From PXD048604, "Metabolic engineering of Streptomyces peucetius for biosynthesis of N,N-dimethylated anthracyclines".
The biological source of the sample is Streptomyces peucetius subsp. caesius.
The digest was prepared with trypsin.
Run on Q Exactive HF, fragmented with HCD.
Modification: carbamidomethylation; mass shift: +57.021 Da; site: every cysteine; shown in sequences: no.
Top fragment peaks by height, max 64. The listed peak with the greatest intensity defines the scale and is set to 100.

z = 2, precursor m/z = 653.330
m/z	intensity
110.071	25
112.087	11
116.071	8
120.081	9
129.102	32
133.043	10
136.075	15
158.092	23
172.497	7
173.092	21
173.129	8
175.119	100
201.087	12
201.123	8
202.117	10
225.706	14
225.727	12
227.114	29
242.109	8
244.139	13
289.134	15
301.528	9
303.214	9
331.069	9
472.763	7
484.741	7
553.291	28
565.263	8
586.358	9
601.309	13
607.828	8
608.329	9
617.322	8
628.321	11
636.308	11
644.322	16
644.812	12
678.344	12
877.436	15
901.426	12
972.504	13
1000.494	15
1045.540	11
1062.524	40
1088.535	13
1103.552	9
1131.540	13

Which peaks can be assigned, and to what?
{"y1+": 175.119, "y4+": 565.263, "y5+": 678.344, "y7+": 877.436, "y10+": 1062.524, "b2+": 244.139, "b7+": 628.321, "b9+": 901.426, "b10+": 1000.494, "b11+": 1131.540, "y1-NH3+": 158.092, "y2-NH3+": 289.134, "y11-NH3++": 601.309, "b2-NH3+": 227.114, "a10+": 972.504, "a11+": 1103.552, "p-H2O++": 644.322, "p-NH3++": 644.812, "imm R-NH3": 112.087, "imm C(cam)": 133.043}

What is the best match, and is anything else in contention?
  SRGGAAQLCVMR [99%]